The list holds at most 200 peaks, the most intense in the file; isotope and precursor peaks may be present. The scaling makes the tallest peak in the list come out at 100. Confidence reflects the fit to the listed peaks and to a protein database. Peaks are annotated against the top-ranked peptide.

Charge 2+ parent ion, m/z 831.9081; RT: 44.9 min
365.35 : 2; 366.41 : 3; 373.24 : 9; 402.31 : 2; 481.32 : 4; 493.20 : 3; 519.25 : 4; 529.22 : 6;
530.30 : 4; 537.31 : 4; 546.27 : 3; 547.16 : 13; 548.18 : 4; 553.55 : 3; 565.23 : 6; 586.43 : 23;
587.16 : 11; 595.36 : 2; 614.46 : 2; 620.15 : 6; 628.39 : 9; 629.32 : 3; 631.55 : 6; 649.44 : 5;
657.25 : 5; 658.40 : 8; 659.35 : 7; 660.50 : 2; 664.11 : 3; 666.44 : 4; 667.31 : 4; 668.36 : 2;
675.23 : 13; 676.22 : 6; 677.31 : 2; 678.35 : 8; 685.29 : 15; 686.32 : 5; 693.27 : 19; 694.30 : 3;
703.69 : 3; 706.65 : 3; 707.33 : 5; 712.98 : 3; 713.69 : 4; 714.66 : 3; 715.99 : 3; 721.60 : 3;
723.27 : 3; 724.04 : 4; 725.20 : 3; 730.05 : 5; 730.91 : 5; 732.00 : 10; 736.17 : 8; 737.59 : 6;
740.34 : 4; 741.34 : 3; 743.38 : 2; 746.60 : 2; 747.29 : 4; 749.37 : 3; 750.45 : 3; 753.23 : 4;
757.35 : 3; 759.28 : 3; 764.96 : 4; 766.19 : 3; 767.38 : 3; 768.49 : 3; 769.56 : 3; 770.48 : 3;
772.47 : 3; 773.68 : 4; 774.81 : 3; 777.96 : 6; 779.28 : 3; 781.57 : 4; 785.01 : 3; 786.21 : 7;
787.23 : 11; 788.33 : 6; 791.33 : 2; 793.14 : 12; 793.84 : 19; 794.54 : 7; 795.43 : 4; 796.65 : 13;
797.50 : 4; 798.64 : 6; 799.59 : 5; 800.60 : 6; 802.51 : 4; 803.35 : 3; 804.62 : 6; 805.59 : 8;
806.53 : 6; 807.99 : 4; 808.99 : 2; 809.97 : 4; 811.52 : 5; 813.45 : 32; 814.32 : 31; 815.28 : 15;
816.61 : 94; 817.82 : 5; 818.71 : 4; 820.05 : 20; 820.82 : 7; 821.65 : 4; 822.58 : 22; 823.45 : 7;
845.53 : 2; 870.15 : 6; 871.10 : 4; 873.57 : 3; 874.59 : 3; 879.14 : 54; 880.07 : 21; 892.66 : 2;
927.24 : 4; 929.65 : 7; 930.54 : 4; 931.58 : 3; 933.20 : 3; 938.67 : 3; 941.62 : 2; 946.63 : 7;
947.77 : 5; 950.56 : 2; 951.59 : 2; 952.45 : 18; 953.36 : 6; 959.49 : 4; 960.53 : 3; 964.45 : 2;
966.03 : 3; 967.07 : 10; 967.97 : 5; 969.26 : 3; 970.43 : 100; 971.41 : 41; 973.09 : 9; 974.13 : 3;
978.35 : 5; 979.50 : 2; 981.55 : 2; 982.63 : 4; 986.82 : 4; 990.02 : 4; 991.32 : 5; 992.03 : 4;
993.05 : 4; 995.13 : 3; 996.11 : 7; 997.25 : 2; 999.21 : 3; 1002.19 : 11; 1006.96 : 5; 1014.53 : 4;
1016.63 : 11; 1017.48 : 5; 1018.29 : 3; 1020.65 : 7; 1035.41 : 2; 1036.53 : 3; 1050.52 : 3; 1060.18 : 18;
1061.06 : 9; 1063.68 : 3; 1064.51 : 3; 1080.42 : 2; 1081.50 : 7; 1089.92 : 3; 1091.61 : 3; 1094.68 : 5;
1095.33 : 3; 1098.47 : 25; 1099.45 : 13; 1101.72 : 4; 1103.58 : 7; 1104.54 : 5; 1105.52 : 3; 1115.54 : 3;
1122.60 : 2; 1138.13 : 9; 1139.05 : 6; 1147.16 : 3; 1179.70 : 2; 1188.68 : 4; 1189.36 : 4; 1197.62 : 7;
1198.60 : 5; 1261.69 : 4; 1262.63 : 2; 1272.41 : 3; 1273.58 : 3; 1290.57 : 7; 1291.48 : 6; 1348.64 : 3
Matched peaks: 373.24 y_3, 547.16 b_5-H2O, 565.23 b_5, 628.39 y_6, 629.32 y_6 isotope, 675.23 b_6-H2O, 685.29 y_7, 686.32 y_7 isotope, 693.27 b_6, 694.30 b_6 isotope, 732.00 y_14++, 952.45 y_10-H2O, 970.43 y_10, 971.41 y_10 isotope, 978.35 b_9, 979.50 b_9 isotope, 1035.41 b_10, 1098.47 y_11, 1099.45 y_11 isotope, 1290.57 b_13, 1291.48 b_13 isotope
Match: SINSYQPSTGPGTPTR
Probability: 0.99
Modifications: none
Calculated mass: 1661.8009 Da
Error: +0.4 ppm
Share of listed intensity explained: 23%
Cleavages seen: 6 of 15
Measured neutral mass: 1661.802 Da

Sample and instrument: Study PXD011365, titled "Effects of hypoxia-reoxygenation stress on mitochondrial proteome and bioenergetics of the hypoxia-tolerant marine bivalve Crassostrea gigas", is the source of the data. This sample is of Magallana gigas origin. The proteins had been digested by trypsin. MS2 fragmentation method: CID. The fragment scans are low resolution (about ±0.5 m/z).